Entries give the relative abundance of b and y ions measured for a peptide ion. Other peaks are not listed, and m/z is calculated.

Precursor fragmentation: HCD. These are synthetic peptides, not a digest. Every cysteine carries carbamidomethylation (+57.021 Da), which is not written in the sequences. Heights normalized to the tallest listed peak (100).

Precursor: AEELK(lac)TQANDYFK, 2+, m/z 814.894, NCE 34
147.113:20 (y1)
201.087:71 (b2)
294.181:19 (y2)
330.130:67 (b3)
443.209:12 (y7++)
443.214:12 (b4)
457.245:18 (y3)
572.271:14 (y4)
593.791:4 (y9++)
643.330:3 (b5)
668.307:2 (b11++)
686.314:20 (y5)
757.352:34 (y6)
885.410:25 (y7)
986.458:100 (y8)
1186.574:44 (y9)
1299.658:16 (y10)
1428.701:9 (y11)

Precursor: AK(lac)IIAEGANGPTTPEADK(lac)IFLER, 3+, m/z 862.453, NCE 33
175.119:11 (y1)
272.160:59 (b2)
304.162:6 (y2)
385.245:34 (b3)
417.246:9 (y3)
498.329:8 (b4)
499.269:1 (b10++)
564.314:21 (y4)
569.366:5 (b5)
645.340:18 (y10++)
677.398:10 (y5)
695.864:2 (y11++)
698.408:4 (b6)
755.430:2 (b7)
794.914:1 (y13++)
826.467:3 (b8)
877.514:16 (y6)
940.510:2 (b9)
992.541:10 (y7)
997.531:5 (b10)
1063.578:19 (y8)
1192.621:10 (y9)
1289.674:100 (y10)
1390.721:9 (y11)
1491.769:4 (y12)
1588.822:5 (y13)
1645.843:3 (y14)

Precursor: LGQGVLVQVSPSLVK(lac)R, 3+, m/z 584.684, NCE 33
171.113:14 (b2)
175.119:36 (y1)
375.235:7 (y2)
386.240:34 (y6++)
455.261:14 (b5)
474.303:11 (y3)
568.345:11 (b6)
587.388:10 (y4)
674.420:26 (y5)
771.472:100 (y6)
795.472:16 (b8)
858.504:39 (y7)
957.573:21 (y8)

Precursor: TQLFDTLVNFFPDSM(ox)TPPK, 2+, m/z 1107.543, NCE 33
147.113:11 (y1)
230.114:85 (b2)
244.166:21 (y2)
341.218:100 (y3)
343.198:39 (b3)
442.266:21 (y4)
490.266:5 (b4)
676.333:18 (y6)
706.341:6 (b6)
819.425:9 (b7)
888.413:64 (y8)
1035.482:22 (y9)
1182.550:17 (y10)
1296.593:37 (y11)
1395.661:34 (y12)
1508.745:7 (y13)

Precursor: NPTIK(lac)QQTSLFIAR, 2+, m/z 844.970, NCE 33
175.119:35 (y1)
212.103:37 (b2)
246.156:14 (y2)
313.151:16 (b3)
359.240:9 (y3)
426.235:5 (b4)
506.309:11 (y4)
619.393:6 (y5)
626.351:6 (b5)
632.356:3 (y10++)
706.425:19 (y6)
787.949:8 (y13++)
807.472:26 (y7)
882.468:3 (b7)
935.531:41 (y8)
1063.589:69 (y9)
1263.706:100 (y10)
1376.790:39 (y11)
1477.837:16 (y12)